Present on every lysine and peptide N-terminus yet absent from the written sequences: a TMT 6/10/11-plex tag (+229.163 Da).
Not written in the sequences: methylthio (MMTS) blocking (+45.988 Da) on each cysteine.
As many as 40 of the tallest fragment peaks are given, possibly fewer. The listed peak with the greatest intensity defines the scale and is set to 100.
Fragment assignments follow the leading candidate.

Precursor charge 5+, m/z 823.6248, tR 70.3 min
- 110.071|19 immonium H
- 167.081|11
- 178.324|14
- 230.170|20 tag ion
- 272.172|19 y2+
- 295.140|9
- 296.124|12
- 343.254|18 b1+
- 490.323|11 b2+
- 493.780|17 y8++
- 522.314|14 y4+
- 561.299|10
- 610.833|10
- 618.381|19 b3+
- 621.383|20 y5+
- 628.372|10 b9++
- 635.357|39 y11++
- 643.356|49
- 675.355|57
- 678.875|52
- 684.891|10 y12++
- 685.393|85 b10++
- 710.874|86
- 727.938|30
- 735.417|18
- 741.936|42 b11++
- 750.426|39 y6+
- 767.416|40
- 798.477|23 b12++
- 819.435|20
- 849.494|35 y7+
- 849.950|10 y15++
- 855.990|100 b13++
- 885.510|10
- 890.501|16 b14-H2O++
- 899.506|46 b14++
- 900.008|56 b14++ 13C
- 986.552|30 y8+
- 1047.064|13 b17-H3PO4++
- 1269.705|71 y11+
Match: LFQPSRPSLNLLDSPES(ph)PQDSQVPSVHVEVHLPR (prob. 75%); else LFQPSRPSLNLLDS(ph)PESPQDSQVPSVHVEVHLPR (prob. 20%)
These differ only in where the modification sits.
Neutral mass: 4113.088 Da

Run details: The sample material stems from Mus musculus. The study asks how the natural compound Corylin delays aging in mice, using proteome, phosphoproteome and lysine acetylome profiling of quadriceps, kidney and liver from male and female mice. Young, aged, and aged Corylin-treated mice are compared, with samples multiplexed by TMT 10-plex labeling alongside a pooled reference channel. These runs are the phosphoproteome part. The sample: strain: C57BL/6J; material: quadriceps muscle; extract: TiO2 phosphopeptide enrichment (acetyl-lysine flow-through); sex: female; mixed groups: young, aged, aged + Corylin, pooled reference. The protein sample was treated with trypsin for digestion. Instrument = Orbitrap Fusion Lumos.